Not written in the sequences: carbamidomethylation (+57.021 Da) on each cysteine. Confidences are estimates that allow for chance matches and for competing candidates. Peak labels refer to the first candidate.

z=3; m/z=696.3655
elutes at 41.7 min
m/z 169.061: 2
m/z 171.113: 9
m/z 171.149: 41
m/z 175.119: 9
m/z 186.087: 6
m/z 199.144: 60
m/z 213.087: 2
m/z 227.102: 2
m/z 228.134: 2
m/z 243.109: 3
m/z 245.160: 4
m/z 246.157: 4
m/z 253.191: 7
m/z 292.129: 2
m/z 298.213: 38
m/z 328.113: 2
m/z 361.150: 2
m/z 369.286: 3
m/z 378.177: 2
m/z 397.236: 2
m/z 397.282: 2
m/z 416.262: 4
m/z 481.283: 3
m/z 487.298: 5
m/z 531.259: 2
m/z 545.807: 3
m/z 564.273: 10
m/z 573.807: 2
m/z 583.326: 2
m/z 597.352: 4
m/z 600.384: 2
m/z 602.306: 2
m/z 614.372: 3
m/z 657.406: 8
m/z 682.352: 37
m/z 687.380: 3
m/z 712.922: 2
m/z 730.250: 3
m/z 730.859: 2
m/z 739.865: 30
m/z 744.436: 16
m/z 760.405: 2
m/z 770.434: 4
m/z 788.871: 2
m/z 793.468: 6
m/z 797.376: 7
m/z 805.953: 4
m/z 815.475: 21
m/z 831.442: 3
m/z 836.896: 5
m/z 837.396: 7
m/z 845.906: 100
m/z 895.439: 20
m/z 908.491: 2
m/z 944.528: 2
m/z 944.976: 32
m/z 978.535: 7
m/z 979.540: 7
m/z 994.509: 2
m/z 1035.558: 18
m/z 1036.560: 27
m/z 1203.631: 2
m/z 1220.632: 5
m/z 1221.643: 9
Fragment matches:
- 171.149: a2
- 175.119: y1
- 199.144: b2
- 213.087: internal-PD
- 298.213: b3
- 328.113: internal-PDD
- 369.286: a4
- 397.282: b4
- 481.283: y8²⁺
- 545.807: y9²⁺
- 597.352: y5-NH3
- 614.372: y5
- 682.352: y12²⁺
- 730.859: y13-H2O²⁺
- 739.865: y13²⁺
- 760.405: y6-NH3
- 788.871: y14-NH3²⁺
- 797.376: y14²⁺
- 831.442: y7-NH3
- 836.896: y15-H2O²⁺
- 837.396: y15-NH3²⁺
- 845.906: y15²⁺
- 895.439: y16²⁺
- 944.528: y8-NH3
- 944.976: y17²⁺
- 994.509: y18²⁺
Peptide call: VVVVPDDGSEEIAYPVSRR
ID confidence: very high
Runners-up: none close
Molecular formula: C91H147N25O31
Theoretical neutral mass: 2086.0695 Da
Precursor error: +2.5 ppm
Matched intensity: 66%
Backbone bonds with an ion: 11 of 18
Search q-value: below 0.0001
From protein: DNA-directed RNA polymerase subunit beta' (rpoC, Q0RRS9)
Protein's organism: Frankia alni
Order not fixed by the main ion series: G8-E10, I12-Y14, P15-R18
Looks chimeric with: AVGQGYASGLAGIAR, charge 2, m/z 695.87; its peaks: b2 171.113, b3 228.134, y2 246.157, y4 416.262, y5 487.298, y6 600.384, y7 657.406, y8 744.436, y9 815.475, y10 978.535, y11 1035.558, y13 1220.632

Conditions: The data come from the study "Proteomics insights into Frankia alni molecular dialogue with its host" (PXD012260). The sample comes from Frankia alni ACN14a. Experimental condition: strain: ACN14a. Protein cleavage by trypsin. Data were collected on Q Exactive.